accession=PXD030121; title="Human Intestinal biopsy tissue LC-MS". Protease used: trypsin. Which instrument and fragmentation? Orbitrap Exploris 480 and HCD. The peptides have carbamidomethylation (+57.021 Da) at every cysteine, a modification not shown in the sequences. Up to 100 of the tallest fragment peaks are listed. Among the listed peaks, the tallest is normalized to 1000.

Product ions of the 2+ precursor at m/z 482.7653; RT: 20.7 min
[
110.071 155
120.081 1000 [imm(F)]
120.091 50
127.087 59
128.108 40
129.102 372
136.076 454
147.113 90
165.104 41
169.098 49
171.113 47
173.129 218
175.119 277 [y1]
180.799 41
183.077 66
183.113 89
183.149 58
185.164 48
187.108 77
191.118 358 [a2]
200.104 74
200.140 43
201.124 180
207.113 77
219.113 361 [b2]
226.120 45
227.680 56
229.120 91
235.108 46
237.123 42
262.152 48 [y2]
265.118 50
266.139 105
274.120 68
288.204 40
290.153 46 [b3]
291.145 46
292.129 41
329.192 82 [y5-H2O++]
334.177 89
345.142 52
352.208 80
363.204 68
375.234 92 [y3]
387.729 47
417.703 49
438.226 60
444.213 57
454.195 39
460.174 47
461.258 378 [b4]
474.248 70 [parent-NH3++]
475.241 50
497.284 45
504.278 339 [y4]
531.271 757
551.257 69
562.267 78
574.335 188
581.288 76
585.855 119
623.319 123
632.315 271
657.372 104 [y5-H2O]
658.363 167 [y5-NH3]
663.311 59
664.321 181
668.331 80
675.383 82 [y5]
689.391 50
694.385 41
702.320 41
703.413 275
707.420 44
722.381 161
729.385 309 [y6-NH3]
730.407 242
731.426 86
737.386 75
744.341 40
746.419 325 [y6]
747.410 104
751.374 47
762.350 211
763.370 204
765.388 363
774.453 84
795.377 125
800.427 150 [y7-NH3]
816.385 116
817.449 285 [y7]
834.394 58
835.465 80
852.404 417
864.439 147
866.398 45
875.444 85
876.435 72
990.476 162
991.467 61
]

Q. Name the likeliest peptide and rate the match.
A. FAAK[+43.0058]ELSR (confidence 0.90)

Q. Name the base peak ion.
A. m/z 120.081 corresponds to imm(F), i.e. the immonium ion of phenylalanine.

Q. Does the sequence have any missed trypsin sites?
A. No.

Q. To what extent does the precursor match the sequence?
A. theoretical_mz=482.7642; error=+2.3 ppm.

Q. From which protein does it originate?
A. Charged multivesicular body protein 1b (CHMP1B, Q7LBR1), residues 13 to 20.